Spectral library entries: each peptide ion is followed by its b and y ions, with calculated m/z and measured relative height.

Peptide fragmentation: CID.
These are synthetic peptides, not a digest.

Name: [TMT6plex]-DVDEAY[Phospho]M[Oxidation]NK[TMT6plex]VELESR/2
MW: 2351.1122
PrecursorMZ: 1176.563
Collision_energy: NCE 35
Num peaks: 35
345.197 9 b(1)
391.194 3 y(3)
444.266 11 b(2)
504.278 22 y(4)
545.327 2 y(7)++
559.292 100 b(3)
602.348 2 y(8)++
633.320 15 y(5)
675.866 3 y(9)++
688.335 24 b(4)
732.389 10 y(6)
759.372 15 b(5)
797.381 1 y(10)++
832.899 6 y(11)++
860.407 6 b(10)++
897.421 14 y(12)++
924.928 6 b(11)++
954.934 9 y(13)++
981.470 5 b(12)++
1002.402 10 b(6)
1004.468 90 y(14)++
1045.992 10 b(13)++
1089.646 24 y(7)
1149.437 24 b(7)
1203.689 10 y(8)
1263.480 6 b(8)
1350.725 7 y(9)
1593.755 3 y(10)
1620.738 7 b(9)
1664.792 11 y(11)
1719.807 6 b(10)
1793.834 16 y(12)
1848.849 12 b(11)
1908.861 6 y(13)
1961.933 2 b(12)

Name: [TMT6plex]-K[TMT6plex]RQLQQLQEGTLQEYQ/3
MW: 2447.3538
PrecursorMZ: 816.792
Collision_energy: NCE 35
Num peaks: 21
310.140 10 y(2)
556.869 4 b(5)++
567.241 3 y(4)
587.428 2 b(1)
620.898 8 b(6)++
677.440 10 b(7)++
680.325 2 y(5)
741.469 25 b(8)++
743.529 6 b(2)
781.373 2 y(6)
805.991 16 b(9)++
834.501 6 b(10)++
838.394 2 y(7)
871.588 5 b(3)
885.025 35 b(11)++
941.567 57 b(12)++
967.437 2 y(8)
1005.597 86 b(13)++
1070.118 100 b(14)++
1095.495 1 y(9)
1151.650 80 b(15)++

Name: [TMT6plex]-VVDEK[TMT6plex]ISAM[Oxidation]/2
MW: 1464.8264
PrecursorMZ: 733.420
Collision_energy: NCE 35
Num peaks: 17
329.239 19 b(1)
428.307 11 b(2)
437.206 1 y(4)
515.321 25 b(5)++
543.334 92 b(3)
571.863 57 b(6)++
615.379 51 b(7)++
650.897 100 b(8)++
672.377 13 b(4)
794.464 9 y(5)
923.507 50 y(6)
1029.635 5 b(5)
1038.534 11 y(7)
1137.602 18 y(8)
1142.719 5 b(6)
1229.751 2 b(7)
1300.788 1 b(8)

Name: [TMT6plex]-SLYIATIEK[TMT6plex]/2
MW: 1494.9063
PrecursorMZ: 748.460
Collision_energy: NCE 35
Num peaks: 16
317.202 25 b(1)
376.276 42 y(1)
430.286 42 b(2)
505.318 47 y(2)
593.350 100 b(3)
618.402 33 y(3)
706.434 74 b(4)
719.450 58 y(4)
777.471 43 b(5)
790.487 100 y(5)
878.518 31 b(6)
903.571 60 y(6)
991.603 10 b(7)
1066.635 43 y(7)
1120.645 24 b(8)
1179.719 17 y(8)

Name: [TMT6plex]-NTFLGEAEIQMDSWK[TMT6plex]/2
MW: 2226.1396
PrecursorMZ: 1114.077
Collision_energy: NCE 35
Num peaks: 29
344.213 7 b(1)
376.276 17 y(1)
445.261 14 b(2)
562.355 11 y(2)
592.329 32 b(3)
649.387 100 y(3)
705.413 34 b(4)
761.874 1 y(11)++
762.435 18 b(5)
764.414 17 y(4)
891.477 52 b(6)
895.455 24 y(5)
962.514 25 b(7)
1023.513 32 y(6)
1091.557 47 b(8)
1136.597 29 y(7)
1204.641 32 b(9)
1265.640 22 y(8)
1332.700 20 b(10)
1336.677 39 y(9)
1463.740 8 b(11)
1465.719 9 y(10)
1522.741 46 y(11)
1578.767 56 b(12)
1635.825 17 y(12)
1665.799 6 b(13)
1782.893 8 y(13)
1851.878 4 b(14)
1883.941 6 y(14)

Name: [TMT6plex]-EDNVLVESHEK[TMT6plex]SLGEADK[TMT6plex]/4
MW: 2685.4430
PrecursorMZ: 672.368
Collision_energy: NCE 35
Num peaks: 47
281.674 2 y(3)++
359.213 5 b(1)
376.276 45 y(1)
431.248 2 y(6)++
435.931 2 y(8)+++
474.240 11 b(2)
478.945 5 y(9)+++
491.303 24 y(2)
524.631 25 y(10)+++
553.642 48 y(11)+++
562.340 39 y(3)
580.317 40 b(11)+++
588.283 25 b(3)
596.656 18 y(12)+++
609.328 40 b(12)+++
626.822 23 b(9)++
629.679 39 y(13)+++
647.023 100 b(13)+++
653.393 82 y(8)++
666.030 51 b(14)+++
667.374 7 y(14)+++
687.351 55 b(4)
691.382 36 y(4)
700.396 14 y(15)+++
709.044 92 b(15)+++
717.914 40 y(9)++
732.723 37 b(16)+++
738.411 14 y(16)+++
748.404 90 y(5)
771.065 47 b(17)+++
776.753 1 y(17)+++
786.443 35 y(10)++
800.435 55 b(5)
829.959 63 y(11)++
861.488 11 y(6)
869.972 1 b(11)++
894.481 63 y(12)++
899.504 19 b(6)
913.488 2 b(12)++
944.015 45 y(13)++
948.520 23 y(7)
970.030 5 b(13)++
998.541 4 b(14)++
1000.557 7 y(14)++
1028.546 22 b(7)
1098.581 2 b(16)++
1115.578 13 b(8)

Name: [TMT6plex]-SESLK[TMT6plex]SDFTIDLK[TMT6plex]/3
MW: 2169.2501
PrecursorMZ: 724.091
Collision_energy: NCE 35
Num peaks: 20
376.276 5 y(1)
446.245 4 b(2)
489.360 31 y(2)
502.313 6 b(5)++
533.277 2 b(3)
604.387 100 y(3)
646.361 1 b(4)
676.877 6 b(8)++
762.956 2 y(9)++
783.943 5 b(10)++
818.518 5 y(5)
841.456 35 b(11)++
863.014 4 y(11)++
897.998 3 b(12)++
927.535 3 y(12)++
965.587 25 y(6)
1080.614 1 y(7)
1167.646 2 y(8)
1205.678 1 b(7)
1524.904 1 y(9)

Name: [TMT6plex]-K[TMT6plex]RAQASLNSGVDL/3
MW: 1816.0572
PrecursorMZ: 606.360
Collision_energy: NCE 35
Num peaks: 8
247.129 10 y(2)
471.816 2 b(4)++
550.851 3 b(6)++
664.414 15 b(8)++
707.930 10 b(9)++
736.441 56 b(10)++
785.975 100 b(11)++
843.489 40 b(12)++

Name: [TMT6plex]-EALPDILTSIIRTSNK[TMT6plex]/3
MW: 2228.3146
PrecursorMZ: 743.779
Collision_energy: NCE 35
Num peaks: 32
359.213 19 b(1)
376.276 8 y(1)
430.250 32 b(2)
474.295 3 y(6)++
490.319 4 y(2)
530.837 3 y(7)++
543.334 46 b(3)
574.353 4 y(8)++
577.351 10 y(3)
624.877 6 y(9)++
640.387 1 b(4)
678.398 26 y(4)
681.419 4 y(10)++
755.414 42 b(5)
776.469 10 b(12)++
795.475 4 y(12)++
834.500 7 y(5)
844.001 100 y(13)++
868.498 19 b(6)
870.509 3 b(14)++
900.543 24 y(14)++
927.530 17 b(15)++
936.062 46 y(15)++
947.584 4 y(6)
981.582 6 b(7)
1060.668 1 y(7)
1082.630 1 b(8)
1147.700 3 y(8)
1169.661 1 b(9)
1248.747 4 y(9)
1361.831 1 y(10)
1686.995 3 y(13)